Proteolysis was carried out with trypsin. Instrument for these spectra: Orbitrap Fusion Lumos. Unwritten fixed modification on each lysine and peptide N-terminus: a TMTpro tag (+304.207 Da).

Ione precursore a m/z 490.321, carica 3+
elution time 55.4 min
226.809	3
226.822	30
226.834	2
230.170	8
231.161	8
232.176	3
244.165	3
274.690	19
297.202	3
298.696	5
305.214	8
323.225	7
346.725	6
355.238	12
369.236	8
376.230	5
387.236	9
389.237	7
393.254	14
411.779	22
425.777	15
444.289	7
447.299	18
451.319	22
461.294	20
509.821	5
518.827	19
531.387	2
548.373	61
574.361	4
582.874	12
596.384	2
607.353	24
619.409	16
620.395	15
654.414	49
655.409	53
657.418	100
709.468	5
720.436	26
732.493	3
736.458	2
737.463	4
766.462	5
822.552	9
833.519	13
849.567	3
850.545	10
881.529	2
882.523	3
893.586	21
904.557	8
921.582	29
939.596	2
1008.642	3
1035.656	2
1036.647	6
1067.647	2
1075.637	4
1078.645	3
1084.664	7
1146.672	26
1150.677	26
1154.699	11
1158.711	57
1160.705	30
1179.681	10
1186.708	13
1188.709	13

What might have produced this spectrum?
RYILAPK
Chance of being right: 0.99
Next best: none found

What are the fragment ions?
{"y1": 451.32, "y2": 548.37, "y2^2": 274.69, "y3": 619.41, "y4": 732.49, "y6": 1008.64, "b1^2": 231.16, "b3": 737.46, "b3^2": 369.24, "b4": 850.55, "b4^2": 425.78, "b5": 921.58, "b5^2": 461.29, "b6^2": 509.82, "b2-NH3": 607.35, "b3-NH3": 720.44, "b4-NH3": 833.52, "b5-NH3": 904.56, "a2": 596.38, "a3": 709.47, "a4": 822.55, "a5": 893.59, "tag ion": 305.21}